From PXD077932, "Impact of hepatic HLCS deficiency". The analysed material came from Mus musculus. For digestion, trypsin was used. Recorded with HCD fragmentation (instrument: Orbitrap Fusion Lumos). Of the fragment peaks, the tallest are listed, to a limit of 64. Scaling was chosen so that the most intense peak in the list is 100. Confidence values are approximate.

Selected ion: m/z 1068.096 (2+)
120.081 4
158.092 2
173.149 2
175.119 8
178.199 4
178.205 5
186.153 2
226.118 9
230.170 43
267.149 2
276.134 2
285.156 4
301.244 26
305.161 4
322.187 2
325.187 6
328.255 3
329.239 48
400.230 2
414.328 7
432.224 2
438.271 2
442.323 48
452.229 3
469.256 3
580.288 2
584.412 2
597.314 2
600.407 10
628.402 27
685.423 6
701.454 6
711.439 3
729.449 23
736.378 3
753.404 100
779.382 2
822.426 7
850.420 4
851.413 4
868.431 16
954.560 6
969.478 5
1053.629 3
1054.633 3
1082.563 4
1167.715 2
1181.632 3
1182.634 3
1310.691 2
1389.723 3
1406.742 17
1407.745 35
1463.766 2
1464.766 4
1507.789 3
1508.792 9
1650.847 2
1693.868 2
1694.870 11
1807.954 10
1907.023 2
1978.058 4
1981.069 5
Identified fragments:
y1 175.119
y2 322.187
y3 469.256
y4 597.314
y6 753.404
y7 868.431
y8 969.478
y9 1082.563
y10 1181.632
y12 1406.742
y13 1507.789
y14 1693.868
b1 329.239
b2 442.323
b3 628.402
b4 729.449
b6 954.560
b7 1053.629
y1-NH3 158.092
y2-NH3 305.161
y3-NH3 452.229
y4-NH3 580.288
y6-NH3 736.378
y12-NH3 1389.723
b4-H2O 711.439
a1 301.244
a2 414.328
a3 600.407
a4 701.454
internal PQ 226.118
internal QF 276.134
internal GVQ 285.156
internal PQV 325.187
internal GVQF 432.224
internal PQVL 438.271
imm(F) 120.081
whole tag 230.170
b7 isotope 1054.633
y10 isotope 1182.634
Top candidate: (tmt)-VLWTPQVLTN(deam)GVQFFR (confidence 99%)
Share of listed intensity explained: 78%
Backbone bonds with an ion: 13 of 15
Observed mass: 2134.177 Da
Order not fixed by the main ion series: P5-Q6, G11-V12